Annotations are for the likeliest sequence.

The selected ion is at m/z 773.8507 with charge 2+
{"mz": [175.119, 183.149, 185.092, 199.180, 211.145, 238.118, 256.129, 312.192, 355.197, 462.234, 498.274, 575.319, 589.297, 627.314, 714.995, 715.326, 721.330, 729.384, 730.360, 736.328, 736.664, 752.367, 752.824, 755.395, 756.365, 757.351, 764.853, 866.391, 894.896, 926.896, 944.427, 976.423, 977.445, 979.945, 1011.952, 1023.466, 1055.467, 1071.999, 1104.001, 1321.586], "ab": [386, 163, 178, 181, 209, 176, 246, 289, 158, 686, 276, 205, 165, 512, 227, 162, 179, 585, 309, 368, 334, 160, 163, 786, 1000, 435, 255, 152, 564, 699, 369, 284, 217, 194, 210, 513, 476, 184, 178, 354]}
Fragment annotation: 175.119 is y1 | 752.367 is y5 | 764.853 is precursor-H2O²⁺
Best candidate: QVEM(ox)YQWVEYR (prob. 0.60)
Precursor neutral mass: 1545.687 Da

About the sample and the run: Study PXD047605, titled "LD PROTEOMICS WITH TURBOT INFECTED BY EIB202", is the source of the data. Organism: Scophthalmus maximus. Sample details: material: liver lipid droplets; time: 48 hours post-injection; treatment: PBS injection (control). Digest: trypsin. The instrument was Q Exactive HF, and the fragmentation method was HCD.